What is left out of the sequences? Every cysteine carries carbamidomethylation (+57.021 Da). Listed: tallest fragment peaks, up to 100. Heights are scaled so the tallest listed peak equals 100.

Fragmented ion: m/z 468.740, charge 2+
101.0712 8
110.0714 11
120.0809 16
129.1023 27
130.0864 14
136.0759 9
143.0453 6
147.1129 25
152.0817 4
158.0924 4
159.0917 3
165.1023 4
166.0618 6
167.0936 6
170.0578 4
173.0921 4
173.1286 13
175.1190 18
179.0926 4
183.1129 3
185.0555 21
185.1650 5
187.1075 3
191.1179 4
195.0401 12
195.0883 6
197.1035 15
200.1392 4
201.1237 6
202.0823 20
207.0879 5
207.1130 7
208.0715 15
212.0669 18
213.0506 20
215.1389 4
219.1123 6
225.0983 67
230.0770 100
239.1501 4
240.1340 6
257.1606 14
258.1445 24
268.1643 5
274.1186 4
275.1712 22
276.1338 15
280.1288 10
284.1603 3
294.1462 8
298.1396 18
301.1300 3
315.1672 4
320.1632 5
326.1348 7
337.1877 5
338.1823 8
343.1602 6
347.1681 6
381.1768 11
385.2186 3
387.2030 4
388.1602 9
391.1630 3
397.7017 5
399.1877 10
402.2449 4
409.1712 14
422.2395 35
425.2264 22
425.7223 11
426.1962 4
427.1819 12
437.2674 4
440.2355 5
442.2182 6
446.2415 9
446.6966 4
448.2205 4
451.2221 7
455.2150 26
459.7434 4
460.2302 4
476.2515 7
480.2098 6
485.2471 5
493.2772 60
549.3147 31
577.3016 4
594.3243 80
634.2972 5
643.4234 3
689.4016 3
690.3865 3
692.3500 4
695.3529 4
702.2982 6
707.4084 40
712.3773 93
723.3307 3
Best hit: DNLTAFQK
Conf.: probable
Theoretical neutral mass: 935.4712 Da; Share of listed intensity explained: 48%; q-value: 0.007; Neutral mass: 935.465 Da; Residues whose order the peaks leave open: D1-N2
Assignments:
230.0770: b2
594.3243: y5
493.2772: y4
707.4084: y6
422.2395: y3
129.1023: y1-H2O
147.1129: y1
258.1445: y2-NH3
275.1712: y2
213.0506: b2-NH3
202.0823: a2
212.0669: b2-H2O
120.0809: immonium F
276.1338: internal FQ
130.0864: y1-NH3
257.1606: y2-H2O
427.1819: b4-NH3
101.0712: immonium Q
326.1348: b3-NH3
476.2515: y4-NH3
343.1602: b3
219.1123: internal AF
320.1632: internal TAF
460.2302: precursor-NH3++
448.2205: internal TAFQ
577.3016: y5-NH3
173.0921: internal TA
191.1179: internal AF-CO
315.1672: a3
215.1389: internal LT
426.1962: b4-H2O
690.3865: y6-NH3
689.4016: y6-H2O

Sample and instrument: Experimental condition: run type: standard; material: synthetic tryptic peptide pool. Measured on Orbitrap Fusion ETD (HCD). The peptides are synthetic standards.